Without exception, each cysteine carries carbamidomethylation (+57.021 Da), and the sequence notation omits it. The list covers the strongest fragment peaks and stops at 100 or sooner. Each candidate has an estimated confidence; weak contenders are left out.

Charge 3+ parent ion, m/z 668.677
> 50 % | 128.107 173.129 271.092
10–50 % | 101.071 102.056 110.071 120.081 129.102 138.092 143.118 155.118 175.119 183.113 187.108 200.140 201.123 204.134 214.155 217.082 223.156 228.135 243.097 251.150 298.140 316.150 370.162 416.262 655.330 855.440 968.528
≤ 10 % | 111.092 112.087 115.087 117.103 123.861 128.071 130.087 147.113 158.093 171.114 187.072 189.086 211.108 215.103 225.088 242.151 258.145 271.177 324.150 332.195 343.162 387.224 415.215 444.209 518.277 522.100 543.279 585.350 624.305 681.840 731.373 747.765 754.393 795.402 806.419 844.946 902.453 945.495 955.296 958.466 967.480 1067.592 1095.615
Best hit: VTDVQVGEDVRNFEQLR
Confidence: 0.99
PTMs: none
Monoisotopic mass: 2003.0072 Da
Bond coverage: 8 of 16
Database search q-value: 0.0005
Protein match: DUF5666 domain-containing protein (H16_A2157, Q0K9R7)
Interpreted peaks: 175.119 y1; 416.262 y3; 806.419 y6; 681.840 y11^2; 731.373 y12^2; 795.402 y13^2; 844.946 y14^2; 902.453 y15^2; 201.123 b2; 316.150 b3; 415.215 b4; 543.279 b5; 158.093 y1-NH3; 271.177 y2-NH3; 945.495 y7-NH3; 183.113 b2-H2O; 298.140 b3-H2O; 173.129 a2; 387.224 a4; 343.162 internal DVQ; 444.209 internal TDVQ; 101.071 imm Q; 102.056 imm E; 112.087 imm R-NH3; 120.081 imm F

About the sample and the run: The biological source of the sample is Cupriavidus necator H16. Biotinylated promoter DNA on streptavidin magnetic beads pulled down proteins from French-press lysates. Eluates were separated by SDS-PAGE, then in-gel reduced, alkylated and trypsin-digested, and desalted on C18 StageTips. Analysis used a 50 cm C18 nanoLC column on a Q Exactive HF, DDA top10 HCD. Conditions of this sample: strain: Re2058/pCB113 (derived from H16); material: promoter pull-down eluate from crude protein extract; medium: mineral salts medium with canola oil and urea; treatment: promoter DNA pull-down. Digestion protease: trypsin. Data were collected on Q Exactive HF. Peaks come from MaxQuant's processed lists, in which most multiply charged fragments are given as 1+.